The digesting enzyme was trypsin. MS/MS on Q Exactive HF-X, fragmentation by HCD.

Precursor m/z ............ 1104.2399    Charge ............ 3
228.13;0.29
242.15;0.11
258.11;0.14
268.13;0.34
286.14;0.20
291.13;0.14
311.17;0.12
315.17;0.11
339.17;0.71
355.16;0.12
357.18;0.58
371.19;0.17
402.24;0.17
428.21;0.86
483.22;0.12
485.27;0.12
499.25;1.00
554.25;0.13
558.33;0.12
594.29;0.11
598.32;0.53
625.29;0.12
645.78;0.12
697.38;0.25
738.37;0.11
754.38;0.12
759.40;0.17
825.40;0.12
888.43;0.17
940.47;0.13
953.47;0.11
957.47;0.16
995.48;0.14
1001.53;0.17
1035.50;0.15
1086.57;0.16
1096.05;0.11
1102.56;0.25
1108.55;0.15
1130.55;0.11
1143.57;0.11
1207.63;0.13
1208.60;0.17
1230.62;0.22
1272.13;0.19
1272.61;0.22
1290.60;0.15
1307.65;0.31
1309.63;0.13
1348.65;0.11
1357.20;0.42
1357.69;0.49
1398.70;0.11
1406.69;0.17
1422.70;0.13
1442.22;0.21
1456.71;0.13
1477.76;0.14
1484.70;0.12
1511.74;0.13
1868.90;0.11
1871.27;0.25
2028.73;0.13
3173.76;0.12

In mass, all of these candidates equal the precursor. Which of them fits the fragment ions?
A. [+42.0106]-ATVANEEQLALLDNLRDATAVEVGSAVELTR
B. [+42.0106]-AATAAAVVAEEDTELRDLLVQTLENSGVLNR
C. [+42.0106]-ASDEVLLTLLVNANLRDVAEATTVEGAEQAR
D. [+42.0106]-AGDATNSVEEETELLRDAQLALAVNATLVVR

Option: B; peptide: [+42.0106]-AATAAAVVAEEDTELRDLLVQTLENSGVLNR. For the b and y ions, the match counts are 2 for A, 18 for B, 0 for C and 0 for D.

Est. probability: 99%
Peaks accounted for:
  402.24 y3
  558.33 y5
  759.40 y7
  888.43 y8
  1001.53 y9
  1102.56 y10
  1230.62 y11
  1207.63 y21^2
  1272.13 y22^2
  1307.65 y23^2
  1357.20 y24^2
  1442.22 y26^2
  1477.76 y27^2
  286.14 b3
  357.18 b4
  428.21 b5
  499.25 b6
  598.32 b7
  697.38 b8
  1484.70 b15
  1868.90 b18
  1511.74 b29^2
  268.13 b3-18
  339.17 b4-18
  1096.05 b21-18^2
  1456.71 a15
  228.13 VQ internal
  242.15 AAV internal
  315.17 ATAA internal